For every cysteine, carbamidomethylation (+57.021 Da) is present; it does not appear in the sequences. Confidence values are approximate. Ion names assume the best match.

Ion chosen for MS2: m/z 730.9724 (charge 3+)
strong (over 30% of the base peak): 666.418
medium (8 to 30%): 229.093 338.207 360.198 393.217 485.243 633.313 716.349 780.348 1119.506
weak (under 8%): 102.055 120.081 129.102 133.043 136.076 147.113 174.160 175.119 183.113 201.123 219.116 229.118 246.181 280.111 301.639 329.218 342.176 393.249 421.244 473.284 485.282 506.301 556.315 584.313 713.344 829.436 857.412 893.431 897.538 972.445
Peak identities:
102.055,imm(E)
120.081,imm(F)
133.043,imm(C(cam))
175.119,y(1)
201.123,a(2)
229.118,b(2)
360.198,y(4)
473.284,y(5)
633.313,y(6)
716.349,y(7)-CH4SO
780.348,y(7)
829.436,y(8)-CH4SO
893.431,y(8)
Ranking:
- VESCTCFEGNNIM(+15.99)CLGGAR 0.90
Monoisotopic mass: 2189.8962 Da | Mass error: -0.4 ppm | Cleavages seen: 7 of 18 | Protein: Hepatocyte growth factor activator (hgfac.L, A0A974DXW0) | Protein positions: 172-190 | Measured neutral mass: 2189.895 Da

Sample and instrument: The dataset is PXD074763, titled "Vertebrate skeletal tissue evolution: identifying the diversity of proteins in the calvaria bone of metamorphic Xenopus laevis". Organism of origin: Xenopus laevis. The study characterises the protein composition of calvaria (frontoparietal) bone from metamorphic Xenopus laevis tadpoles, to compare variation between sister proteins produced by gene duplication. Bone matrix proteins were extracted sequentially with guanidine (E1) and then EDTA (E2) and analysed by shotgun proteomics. Sample conditions: material: calvaria bone (frontoparietal); time: stage NF60 (metamorphic tadpole). Peptides were produced with trypsin as the protease. Instrument for these spectra: Q Exactive HF-X. Charge deconvolution was applied to those fragments whose charge was readable.